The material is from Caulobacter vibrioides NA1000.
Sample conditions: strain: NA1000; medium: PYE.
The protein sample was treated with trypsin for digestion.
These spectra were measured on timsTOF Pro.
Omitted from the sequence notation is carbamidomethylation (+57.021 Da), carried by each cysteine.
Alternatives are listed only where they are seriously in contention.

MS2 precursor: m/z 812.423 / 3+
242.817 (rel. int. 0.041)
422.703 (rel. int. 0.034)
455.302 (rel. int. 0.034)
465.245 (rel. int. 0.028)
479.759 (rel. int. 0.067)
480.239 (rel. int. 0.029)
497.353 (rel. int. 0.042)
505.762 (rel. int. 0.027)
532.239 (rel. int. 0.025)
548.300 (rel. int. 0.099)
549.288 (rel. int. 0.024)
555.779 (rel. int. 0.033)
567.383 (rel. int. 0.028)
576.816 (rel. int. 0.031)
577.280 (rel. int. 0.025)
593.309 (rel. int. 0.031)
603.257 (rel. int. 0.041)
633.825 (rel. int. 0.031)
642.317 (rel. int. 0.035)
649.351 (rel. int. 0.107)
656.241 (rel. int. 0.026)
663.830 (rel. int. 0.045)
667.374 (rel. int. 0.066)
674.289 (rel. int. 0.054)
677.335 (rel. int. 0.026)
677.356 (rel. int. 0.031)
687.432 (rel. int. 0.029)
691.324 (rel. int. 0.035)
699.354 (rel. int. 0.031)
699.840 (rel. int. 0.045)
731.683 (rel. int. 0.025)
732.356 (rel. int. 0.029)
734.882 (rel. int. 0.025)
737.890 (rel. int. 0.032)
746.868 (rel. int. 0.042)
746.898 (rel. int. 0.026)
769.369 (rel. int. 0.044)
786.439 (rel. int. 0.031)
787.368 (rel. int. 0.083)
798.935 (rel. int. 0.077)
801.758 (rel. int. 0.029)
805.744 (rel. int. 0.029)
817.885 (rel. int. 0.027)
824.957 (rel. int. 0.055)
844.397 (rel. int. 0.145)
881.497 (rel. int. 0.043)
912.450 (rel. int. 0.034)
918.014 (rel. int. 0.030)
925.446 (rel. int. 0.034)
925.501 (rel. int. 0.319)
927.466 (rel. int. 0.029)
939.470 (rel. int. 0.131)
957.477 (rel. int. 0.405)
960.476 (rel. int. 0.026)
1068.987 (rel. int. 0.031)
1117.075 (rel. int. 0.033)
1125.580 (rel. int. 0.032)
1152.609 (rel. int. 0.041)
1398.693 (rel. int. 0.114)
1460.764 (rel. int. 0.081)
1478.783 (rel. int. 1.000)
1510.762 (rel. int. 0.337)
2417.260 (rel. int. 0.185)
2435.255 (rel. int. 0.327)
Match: EKNCAALGIPAGTNIIYTSSVAGK 0.90
Mods: only the fixed ones
Molecular formula: C105H175N29O35S
Calculated monoisotopic mass: 2434.2526 Da
Explained intensity: 69%
Bonds covered: 11 of 23
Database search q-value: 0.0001
Organism: Caulobacter vibrioides
Precursor neutral mass: 2434.247 Da
Assigned peaks: 548.30 [y6] | 649.35 [y7] | 925.50 [y9] | 1152.61 [y11] | 576.82 [y11^2] | 1478.78 [y15] | 824.96 [y17^2] | 881.50 [y18^2] | 603.26 [b5] | 674.29 [b6] | 787.37 [b7] | 844.40 [b8] | 422.70 [b8^2] | 957.48 [b9] | 1125.58 [b11] | 642.32 [b13^2] | 699.35 [b14^2] | 1510.76 [b15] | 1460.76 [y15-H2O] | 769.37 [b7-H2O] | 939.47 [b9-H2O] | 746.87 [b15-H2O^2] | 2435.26 [prec]